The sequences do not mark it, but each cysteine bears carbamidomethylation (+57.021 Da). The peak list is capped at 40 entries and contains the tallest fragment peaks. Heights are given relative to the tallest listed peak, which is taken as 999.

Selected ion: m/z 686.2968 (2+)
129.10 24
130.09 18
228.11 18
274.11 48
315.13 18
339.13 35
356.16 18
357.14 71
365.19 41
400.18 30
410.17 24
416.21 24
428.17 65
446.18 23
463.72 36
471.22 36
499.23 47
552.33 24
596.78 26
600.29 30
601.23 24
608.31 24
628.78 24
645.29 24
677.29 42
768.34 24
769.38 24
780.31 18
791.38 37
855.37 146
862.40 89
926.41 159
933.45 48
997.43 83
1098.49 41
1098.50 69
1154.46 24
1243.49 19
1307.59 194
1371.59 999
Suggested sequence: DGTTAASCKDM[Oxidation]AK
ID confidence: high
Modified residues: oxidation on M11 | Formula: C52H90N16O23S2 | Error: -1.1 ppm | Explained intensity: 70% | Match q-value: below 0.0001 | Protein match: Mucin-5B (MUC5B, Q9HC84) | Position in protein: 5236-5248 | Order not shown by the fragments: G2-T3, K9-M11, A12-K13
Marked peaks: 129.10 = y1-H2O, 130.09 = y1-NH3, 274.11 = b3, 357.14 = b4-H2O, 416.21 = y4-CH4SO, 428.17 = b5-H2O, 446.18 = b5, 499.23 = y9++, 608.31 = y5, 628.78 = y12++, 677.29 = prec-H2O++, 768.34 = y6, 855.37 = y7, 926.41 = y8, 933.45 = y9-CH4SO, 997.43 = y9, 1098.49 = y10, 1154.46 = b11, 1371.59 = prec

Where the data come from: The study covers Homo sapiens and Trypanosoma cruzi cruzi. Proteolytic enzyme: trypsin. Mass spectrometer used: TripleTOF 6600.